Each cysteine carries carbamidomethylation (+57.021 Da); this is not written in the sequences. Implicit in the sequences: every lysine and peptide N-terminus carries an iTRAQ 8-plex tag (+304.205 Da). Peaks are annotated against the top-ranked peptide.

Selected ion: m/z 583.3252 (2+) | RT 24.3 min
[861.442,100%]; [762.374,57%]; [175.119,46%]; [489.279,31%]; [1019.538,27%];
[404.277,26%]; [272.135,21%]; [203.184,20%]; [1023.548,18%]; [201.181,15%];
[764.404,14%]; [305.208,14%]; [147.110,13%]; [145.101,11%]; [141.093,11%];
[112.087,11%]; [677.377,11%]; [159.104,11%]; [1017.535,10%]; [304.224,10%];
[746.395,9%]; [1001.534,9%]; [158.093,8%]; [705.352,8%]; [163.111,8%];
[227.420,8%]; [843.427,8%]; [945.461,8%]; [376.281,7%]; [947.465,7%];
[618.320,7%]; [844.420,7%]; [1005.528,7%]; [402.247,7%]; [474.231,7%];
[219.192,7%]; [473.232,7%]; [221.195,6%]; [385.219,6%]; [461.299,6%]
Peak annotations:
175.12  y1
402.25  y3
489.28  y4
618.32  y5
705.35  y6
762.37  y7
404.28  b1
461.30  b2
677.38  b4
764.40  b5
158.09  y1-NH3
272.14  y2-NH3
385.22  y3-NH3
746.40  b5-H2O
376.28  a1
112.09  imm(R-NH3)
Hits:
1) VGSESLNR	firm
Formula: C41[13C]7H84N15[15N]O17
Calculated mass: 1164.6406 Da
Explained intensity: 44%
Backbone bonds with an ion: 6 of 7
Neutral mass: 1164.636 Da
Residues the ladder does not order: L6-N7

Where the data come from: Organism of origin: Capra hircus. Recorded for this sample: strain: Anhui white goat; material: ovary; itraq mix: prepubertal and pubertal ovaries. The peptides result from digestion with trypsin. The peptides were measured on Q Exactive HF.